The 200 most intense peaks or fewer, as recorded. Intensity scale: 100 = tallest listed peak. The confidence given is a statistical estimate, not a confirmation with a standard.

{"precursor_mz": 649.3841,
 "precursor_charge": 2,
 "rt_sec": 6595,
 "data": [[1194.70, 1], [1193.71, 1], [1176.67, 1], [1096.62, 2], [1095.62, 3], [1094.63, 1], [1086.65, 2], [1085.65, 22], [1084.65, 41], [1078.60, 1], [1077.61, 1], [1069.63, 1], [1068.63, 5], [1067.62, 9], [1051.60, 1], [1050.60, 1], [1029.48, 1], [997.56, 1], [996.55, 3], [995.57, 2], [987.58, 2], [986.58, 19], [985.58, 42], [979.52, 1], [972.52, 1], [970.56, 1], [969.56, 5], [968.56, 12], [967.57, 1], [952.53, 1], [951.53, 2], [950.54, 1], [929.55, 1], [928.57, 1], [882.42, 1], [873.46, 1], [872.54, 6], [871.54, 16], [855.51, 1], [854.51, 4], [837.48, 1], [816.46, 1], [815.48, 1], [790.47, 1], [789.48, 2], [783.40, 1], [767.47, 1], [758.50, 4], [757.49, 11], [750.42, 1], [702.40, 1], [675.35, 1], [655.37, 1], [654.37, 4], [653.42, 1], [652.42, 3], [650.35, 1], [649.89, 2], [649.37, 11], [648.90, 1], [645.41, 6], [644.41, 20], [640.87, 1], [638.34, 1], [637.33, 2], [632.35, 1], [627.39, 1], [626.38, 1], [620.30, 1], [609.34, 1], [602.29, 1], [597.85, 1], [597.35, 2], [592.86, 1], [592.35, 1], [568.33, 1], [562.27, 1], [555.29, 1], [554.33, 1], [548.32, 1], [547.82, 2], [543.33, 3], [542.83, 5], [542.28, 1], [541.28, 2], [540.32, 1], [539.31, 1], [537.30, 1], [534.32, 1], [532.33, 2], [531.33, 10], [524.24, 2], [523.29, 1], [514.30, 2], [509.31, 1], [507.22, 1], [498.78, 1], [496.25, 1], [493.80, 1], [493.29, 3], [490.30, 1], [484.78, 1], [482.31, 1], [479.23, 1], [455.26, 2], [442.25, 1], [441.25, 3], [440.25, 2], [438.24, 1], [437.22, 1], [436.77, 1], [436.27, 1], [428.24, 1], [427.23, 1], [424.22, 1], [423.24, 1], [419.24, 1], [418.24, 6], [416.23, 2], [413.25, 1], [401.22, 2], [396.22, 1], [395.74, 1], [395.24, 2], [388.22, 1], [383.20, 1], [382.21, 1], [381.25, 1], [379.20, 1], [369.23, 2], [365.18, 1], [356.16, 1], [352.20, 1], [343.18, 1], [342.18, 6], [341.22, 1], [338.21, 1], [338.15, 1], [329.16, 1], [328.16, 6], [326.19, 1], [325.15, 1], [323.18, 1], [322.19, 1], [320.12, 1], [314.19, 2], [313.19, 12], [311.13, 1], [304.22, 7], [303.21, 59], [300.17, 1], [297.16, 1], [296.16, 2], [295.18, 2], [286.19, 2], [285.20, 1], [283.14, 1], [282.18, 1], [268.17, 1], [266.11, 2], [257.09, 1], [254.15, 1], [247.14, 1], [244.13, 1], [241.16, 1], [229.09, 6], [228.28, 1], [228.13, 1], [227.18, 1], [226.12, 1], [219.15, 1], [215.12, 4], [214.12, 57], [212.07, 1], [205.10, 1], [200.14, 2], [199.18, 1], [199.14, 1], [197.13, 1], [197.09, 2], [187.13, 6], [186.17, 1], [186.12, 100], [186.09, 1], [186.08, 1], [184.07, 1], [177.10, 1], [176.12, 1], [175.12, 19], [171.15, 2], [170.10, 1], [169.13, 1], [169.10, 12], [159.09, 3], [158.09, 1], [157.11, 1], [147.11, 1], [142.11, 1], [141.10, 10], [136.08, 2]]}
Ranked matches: {"NVVNNLIIDKR": "near certain, 99%"}
Modifications: none
Elemental formula: C56H100N18O17
Theoretical neutral mass: 1296.7514 Da
Precursor mass error: +1.7 ppm
Share of listed intensity explained: 79%
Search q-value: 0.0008
Neutral mass: 1296.754 Da
Specificity: one end was not made by the enzyme
Annotation: 157.11 = y1-H2O+, 158.09 = y1-NH3+, 171.15 = int VV-CO, 175.12 = y1+, 176.12 = y1+ iso1, 186.12 = a2+, 187.13 = a2+ iso1, 197.09 = b2-NH3+, 199.14 = int VV, 199.18 = int LI-CO, 200.14 = int NL-CO, 214.12 = b2+, 215.12 = b2+ iso1, 227.18 = int LI, 228.13 = int NL, 229.09 = int NN, 244.13 = int DK, 286.19 = y2-NH3+, 295.18 = b3-H2O+, 296.16 = b3-NH3+, 303.21 = y2+, 304.22 = y2+ iso1, 313.19 = b3+, 314.19 = b3+ iso1, 328.16 = int VNN, 342.18 = int NNL, 343.18 = int NNL iso1, 401.22 = y3-NH3+, 418.24 = y3+, 419.24 = y3+ iso1, 427.23 = b4+, 436.27 = y7++, 436.77 = y7++ iso1, 441.25 = int VNNL, 442.25 = int VNNL iso1, 455.26 = int NNLI, 484.78 = y8-NH3++, 493.29 = y8++, 493.80 = y8++ iso1, 514.30 = y4-NH3+, 524.24 = b5-NH3+, 531.33 = y4+, 532.33 = y4+ iso1, 534.32 = y9-NH3++, 541.28 = b5+, 542.28 = b5+ iso1, 542.83 = y9++, 543.33 = y9++ iso1, 627.39 = y5-NH3+, 637.33 = b6-NH3+, 638.34 = b6-NH3+ iso1, 640.87 = p-NH3++, 644.41 = y5+, 645.41 = y5+ iso1, 750.42 = b7-NH3+, 757.49 = y6+, 758.50 = y6+ iso1, 854.51 = y7-NH3+, 871.54 = y7+, 872.54 = y7+ iso1, 967.57 = y8-H2O+, 968.56 = y8-NH3+, 969.56 = y8-NH3+ iso1, 970.56 = y8-NH3+ iso2, 985.58 = y8+, 986.58 = y8+ iso1, 987.58 = y8+ iso2, 1067.62 = y9-NH3+, 1068.63 = y9-NH3+ iso1, 1069.63 = y9-NH3+ iso2, 1084.65 = y9+, 1085.65 = y9+ iso1, 1086.65 = y9+ iso2

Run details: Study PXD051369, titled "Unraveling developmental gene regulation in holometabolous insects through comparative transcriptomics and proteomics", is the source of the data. The sample analysed here came from Bombyx mori. Experimental condition: material: whole animal; time: egg, freshly laid (white); stage: egg. Cleavage enzyme: trypsin. Setup: Orbitrap Exploris 480, HCD.